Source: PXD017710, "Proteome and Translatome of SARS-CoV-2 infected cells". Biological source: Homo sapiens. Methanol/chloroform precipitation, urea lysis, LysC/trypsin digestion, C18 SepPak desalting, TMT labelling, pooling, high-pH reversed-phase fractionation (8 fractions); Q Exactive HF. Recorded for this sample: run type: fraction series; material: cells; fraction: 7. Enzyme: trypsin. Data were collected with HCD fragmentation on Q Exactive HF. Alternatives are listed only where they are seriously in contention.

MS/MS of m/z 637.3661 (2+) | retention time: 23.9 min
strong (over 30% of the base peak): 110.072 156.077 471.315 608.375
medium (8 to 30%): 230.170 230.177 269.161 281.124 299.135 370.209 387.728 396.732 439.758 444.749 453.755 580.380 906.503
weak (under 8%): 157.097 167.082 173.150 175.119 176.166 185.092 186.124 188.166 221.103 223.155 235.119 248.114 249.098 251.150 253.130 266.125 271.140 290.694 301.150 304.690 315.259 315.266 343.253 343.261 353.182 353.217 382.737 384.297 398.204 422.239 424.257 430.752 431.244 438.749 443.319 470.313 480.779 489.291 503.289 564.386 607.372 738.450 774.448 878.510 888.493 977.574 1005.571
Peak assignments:
- y1, 156.077
- y2, 269.161
- b1, 343.253
- b2, 471.315
- b3, 608.375
- b4^2, 353.217
- b5^2, 396.732
- b6, 906.503
- b6^2, 453.755
- b7, 1005.571
- b7^2, 503.289
- y2-18, 251.150
- b5-18, 774.448
- b5-18^2, 387.728
- b6-18, 888.493
- b6-18^2, 444.749
- a1, 315.259
- a2, 443.319
- a3, 580.380
- a6, 878.510
- a7, 977.574
- internal PS-28, 157.097
- internal PS-18, 167.082
- internal PS, 185.092
- internal HP, 235.119
- internal QH, 266.125
- internal PSN-18, 281.124
- internal PSN, 299.135
- internal SNV, 301.150
- internal PSNV, 398.204
- Imm-H, 110.072
- cleaved tag, 230.170
Candidate: [+229.1629]-IQHPSNVLH
Confidence: 0.99
PTMs: a TMT 6/10/11-plex tag on the N-terminus; Elemental formula: C54[13C]4H93N16[15N]O15; Monoisotopic mass: 1272.7142 Da; Intensity explained: 82%; Bond coverage: 8 of 8; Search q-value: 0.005; From protein: Heterogeneous nuclear ribonucleoprotein L (HNRNPL, P14866); Position in protein: 496-504; Taxon: Homo sapiens; Precursor neutral mass: 1272.718 Da; Peptide ends: one end was not made by the enzyme